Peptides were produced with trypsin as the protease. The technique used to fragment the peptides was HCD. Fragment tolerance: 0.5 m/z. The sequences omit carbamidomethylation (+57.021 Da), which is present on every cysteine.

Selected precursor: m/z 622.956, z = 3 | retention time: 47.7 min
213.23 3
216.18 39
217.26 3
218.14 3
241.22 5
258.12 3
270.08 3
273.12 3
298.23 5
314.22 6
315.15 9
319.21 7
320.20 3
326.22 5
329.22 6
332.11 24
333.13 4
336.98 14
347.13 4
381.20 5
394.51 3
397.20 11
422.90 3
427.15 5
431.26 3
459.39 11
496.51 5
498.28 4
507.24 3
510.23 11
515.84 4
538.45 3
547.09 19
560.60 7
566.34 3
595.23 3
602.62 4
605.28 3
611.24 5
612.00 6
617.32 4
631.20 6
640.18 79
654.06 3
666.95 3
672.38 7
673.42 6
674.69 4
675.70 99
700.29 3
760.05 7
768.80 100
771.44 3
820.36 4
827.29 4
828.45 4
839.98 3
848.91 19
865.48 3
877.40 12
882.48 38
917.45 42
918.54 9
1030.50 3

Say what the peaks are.
768.80 → y13++
675.70 → y12++
640.18 → y11++
332.11 → b3
547.09 → y9++
336.98 → y5++
877.40 → y15++
315.15 → b3-NH3
672.38 → y5
496.51 → y8++

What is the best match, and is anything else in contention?
NGCWAGETFGDLLRDR, firm

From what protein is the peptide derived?
2,3-dihydroxybenzoate-AMP ligase (dhbE, P40871), residues 19 to 34.

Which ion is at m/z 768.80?
m/z: 768.80 | Ion: y13++ | Description: the last 13 residues (WAGETFGDLLRDR), charge 2+

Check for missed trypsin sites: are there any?
The peptide has 1, after R14.